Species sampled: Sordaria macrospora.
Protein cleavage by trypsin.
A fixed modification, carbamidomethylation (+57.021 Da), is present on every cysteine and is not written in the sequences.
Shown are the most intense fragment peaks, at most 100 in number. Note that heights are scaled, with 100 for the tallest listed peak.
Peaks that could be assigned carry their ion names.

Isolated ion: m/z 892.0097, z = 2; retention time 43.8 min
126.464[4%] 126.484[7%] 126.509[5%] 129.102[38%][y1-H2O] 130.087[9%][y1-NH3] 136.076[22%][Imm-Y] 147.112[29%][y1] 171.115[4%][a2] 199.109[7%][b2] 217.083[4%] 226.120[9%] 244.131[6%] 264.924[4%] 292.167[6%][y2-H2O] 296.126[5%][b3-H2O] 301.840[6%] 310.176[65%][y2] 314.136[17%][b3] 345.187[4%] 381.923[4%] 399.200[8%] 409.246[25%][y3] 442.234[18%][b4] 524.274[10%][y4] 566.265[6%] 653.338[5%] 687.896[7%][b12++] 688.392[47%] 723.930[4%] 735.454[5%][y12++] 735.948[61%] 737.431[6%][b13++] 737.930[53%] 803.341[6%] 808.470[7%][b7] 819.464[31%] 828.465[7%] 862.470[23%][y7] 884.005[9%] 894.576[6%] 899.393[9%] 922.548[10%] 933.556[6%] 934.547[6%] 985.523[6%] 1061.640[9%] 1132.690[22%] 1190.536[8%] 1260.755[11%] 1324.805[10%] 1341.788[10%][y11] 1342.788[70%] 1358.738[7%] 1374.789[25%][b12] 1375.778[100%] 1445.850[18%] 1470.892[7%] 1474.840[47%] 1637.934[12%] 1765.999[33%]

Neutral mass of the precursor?
Applying (m/z − 1.00728) × 2 yields 1782.005 Da.

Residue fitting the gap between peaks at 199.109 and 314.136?
Observed difference: 115.027. Matching residue: aspartate (D). Residue mass: 115.027.

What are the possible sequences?
PTDKPLRLPLQDVYK
Assignment confidence: 99%
Alternative assignments: -